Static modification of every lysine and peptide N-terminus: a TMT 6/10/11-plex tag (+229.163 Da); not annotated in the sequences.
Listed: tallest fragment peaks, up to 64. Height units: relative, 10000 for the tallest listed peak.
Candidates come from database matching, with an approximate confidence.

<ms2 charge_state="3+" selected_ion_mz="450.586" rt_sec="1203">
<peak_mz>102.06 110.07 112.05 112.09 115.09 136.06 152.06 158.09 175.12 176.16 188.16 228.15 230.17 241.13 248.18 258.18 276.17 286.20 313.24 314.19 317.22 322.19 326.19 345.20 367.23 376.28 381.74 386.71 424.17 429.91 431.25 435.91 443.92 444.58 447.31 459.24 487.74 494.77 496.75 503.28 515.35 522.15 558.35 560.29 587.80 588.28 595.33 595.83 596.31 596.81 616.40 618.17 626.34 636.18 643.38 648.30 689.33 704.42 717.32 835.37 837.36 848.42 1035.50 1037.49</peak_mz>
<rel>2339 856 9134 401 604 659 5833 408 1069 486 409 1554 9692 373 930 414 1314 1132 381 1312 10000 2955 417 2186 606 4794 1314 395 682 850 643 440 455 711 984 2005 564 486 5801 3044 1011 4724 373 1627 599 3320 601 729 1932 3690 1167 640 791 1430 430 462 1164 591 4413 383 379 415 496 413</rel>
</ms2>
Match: DNEETRK
Probability: 90%
Close rivals: none found
Elemental formula: C50[13C]8H98N14[15N]2O20; Calculated mass: 1348.7352 Da; Intensity explained: 46%; Backbone bonds with an ion: 5 of 6; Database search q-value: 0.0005; Precursor neutral mass: 1348.736 Da
Explained peaks: {"317.22": "y3++", "230.17": "whole tag", "376.28": "y1+", "717.32": "b4+", "588.28": "b3+", "503.28": "y6++", "102.06": "immonium E", "345.20": "b1+", "459.24": "b2+", "560.29": "a3+", "381.74": "y4++", "616.40": "y3-NH3+", "689.33": "a4+", "515.35": "y2-NH3+", "444.58": "precursor-H2O+++", "431.25": "a2+", "487.74": "b6++", "494.77": "y6-NH3++", "258.18": "y2-NH3++", "112.09": "immonium R-NH3"}

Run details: A single TMT-labelled proteomics run of an Erwinia sample, apparently testing acquisition settings (Top10 HCD, isolation width 2, stepped collision energy 45, 60 min gradient). The digesting enzyme was trypsin. Fragmentation was done with HCD.